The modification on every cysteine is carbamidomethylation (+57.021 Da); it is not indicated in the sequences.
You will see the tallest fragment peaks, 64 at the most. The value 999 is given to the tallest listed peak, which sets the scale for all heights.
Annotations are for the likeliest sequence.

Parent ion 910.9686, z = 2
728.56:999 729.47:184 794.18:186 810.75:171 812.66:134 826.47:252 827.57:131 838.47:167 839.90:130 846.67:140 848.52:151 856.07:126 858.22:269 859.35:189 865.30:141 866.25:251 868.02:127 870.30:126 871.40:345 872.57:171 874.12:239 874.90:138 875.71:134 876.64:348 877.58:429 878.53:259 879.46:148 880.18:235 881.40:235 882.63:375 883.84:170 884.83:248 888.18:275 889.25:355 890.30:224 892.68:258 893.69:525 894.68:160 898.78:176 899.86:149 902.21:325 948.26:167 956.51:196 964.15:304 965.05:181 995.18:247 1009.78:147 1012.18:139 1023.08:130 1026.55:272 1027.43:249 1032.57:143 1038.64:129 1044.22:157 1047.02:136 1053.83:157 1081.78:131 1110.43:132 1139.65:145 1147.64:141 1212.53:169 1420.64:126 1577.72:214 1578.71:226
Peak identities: 826.47: y8+ | 1026.55: y10+ | 728.56: y14++ | 1577.72: b15+ | 902.21: parent-H2O++ | 827.57: y8+ isotope | 1578.71: b15+ isotope
Best candidate: FSMPGFKAEGPEVSLPK
Estimated probability: 90%
Mods: none
Chemical formula: C84H129N19O24S
Calculated monoisotopic mass: 1819.9179 Da
Explained intensity: 17%
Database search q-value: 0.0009
Species: Mus musculus
Neutral mass: 1819.923 Da

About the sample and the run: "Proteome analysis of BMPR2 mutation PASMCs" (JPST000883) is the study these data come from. The sample comes from Mus musculus. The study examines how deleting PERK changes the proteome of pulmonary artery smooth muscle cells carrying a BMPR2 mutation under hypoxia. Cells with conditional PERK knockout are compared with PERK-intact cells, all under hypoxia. Recorded for this sample: material: pulmonary artery smooth muscle cells; treatment: hypoxia. Peptides were generated by digestion with trypsin. MS/MS acquired on Orbitrap Fusion ETD. The fragment scans are low resolution (about ±0.5 m/z).